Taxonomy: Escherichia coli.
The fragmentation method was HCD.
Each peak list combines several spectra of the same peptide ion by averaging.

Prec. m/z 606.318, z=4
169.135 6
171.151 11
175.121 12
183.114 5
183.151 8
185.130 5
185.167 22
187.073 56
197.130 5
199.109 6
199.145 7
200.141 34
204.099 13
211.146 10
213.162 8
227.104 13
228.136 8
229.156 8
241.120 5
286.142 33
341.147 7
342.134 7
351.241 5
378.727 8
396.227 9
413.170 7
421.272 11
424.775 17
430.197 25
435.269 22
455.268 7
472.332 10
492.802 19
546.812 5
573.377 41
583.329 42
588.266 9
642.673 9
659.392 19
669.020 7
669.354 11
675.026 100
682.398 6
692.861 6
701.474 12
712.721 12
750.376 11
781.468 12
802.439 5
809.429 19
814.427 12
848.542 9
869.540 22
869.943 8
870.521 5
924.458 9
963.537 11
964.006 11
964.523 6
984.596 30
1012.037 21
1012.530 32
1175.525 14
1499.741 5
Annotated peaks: 175.121 y(1) | 472.332 y(4) | 573.377 y(5) | 701.474 y(6) | 351.241 y(6)(2+) | 848.542 y(7) | 424.775 y(7)(2+) | 546.812 y(9)(2+) | 692.861 y(11)(2+) | 1499.741 y(12) | 750.376 y(12)(2+) | 814.427 y(13)(2+) | 964.006 y(16)(2+) | 1012.530 y(17)(2+) | 187.073 b(2) | 286.142 b(3) | 869.943 y(14)-H2O(2+) | 964.523 y(16)(2+) 13C
Best match: DAVIPGLQ[Deamidated]KDYEEDFKTALLR
P(correct): 0.99
Elemental formula: C109H172N26O36; Theoretical neutral mass: 2421.2428 Da; Share of listed intensity explained: 30%; Cleavages seen: 13 of 20; Source protein: Protein YihD (yihD, P0ADP9); Location: 62-82; Order taken from the database: D1-A2, G6-Q8, Y11-E12, E13-D14, A18-L20